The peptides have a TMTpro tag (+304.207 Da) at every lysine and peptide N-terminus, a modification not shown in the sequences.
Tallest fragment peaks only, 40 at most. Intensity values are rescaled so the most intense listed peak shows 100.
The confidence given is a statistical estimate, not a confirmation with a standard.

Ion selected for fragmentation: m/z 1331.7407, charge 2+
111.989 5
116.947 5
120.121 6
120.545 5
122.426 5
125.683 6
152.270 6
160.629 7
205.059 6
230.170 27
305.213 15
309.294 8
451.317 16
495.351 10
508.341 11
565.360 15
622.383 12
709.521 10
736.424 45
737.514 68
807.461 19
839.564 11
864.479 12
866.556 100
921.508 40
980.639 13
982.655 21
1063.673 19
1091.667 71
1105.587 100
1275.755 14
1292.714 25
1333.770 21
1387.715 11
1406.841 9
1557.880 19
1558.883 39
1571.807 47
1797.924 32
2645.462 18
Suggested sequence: KEPQPSGPQPSGGAGGGGGK
Posterior probability: 99%
Chemical formula: C96[13C]21H191N27[15N]6O36; Calculated monoisotopic mass: 2661.4656 Da; Explained intensity: 69%; Protein match: Mitochondrial inner membrane m-AAA protease component AFG3L2 (Afg3l2, Q8JZQ2); Position in protein: 97-116; Taxon: Mus musculus; Measured neutral mass: 2661.467 Da; Order not shown by the fragments: P3-Q4, P5-S6, G7-Q9, P10-S11
Peak annotations: 305.213 intact tag; 451.317 y1; 508.341 y2; 565.360 y3; 622.383 y4; 709.521 a1; 736.424 y6; 737.514 b1; 807.461 y7; 864.479 y8; 866.556 b2; 921.508 y9; 1063.673 a4; 1091.667 b4; 1105.587 y11; 1275.755 b6; 1387.715 y14; 1557.880 b9; 1571.807 y16

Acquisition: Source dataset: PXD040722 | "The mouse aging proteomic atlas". Derived from Mus musculus. The sample: strain: C57BL/6J; genotype: wild type; mixed in run: ages 6, 15, 24 and 30 months. The digestion used trypsin. The mass spectrometer was Orbitrap Fusion Lumos.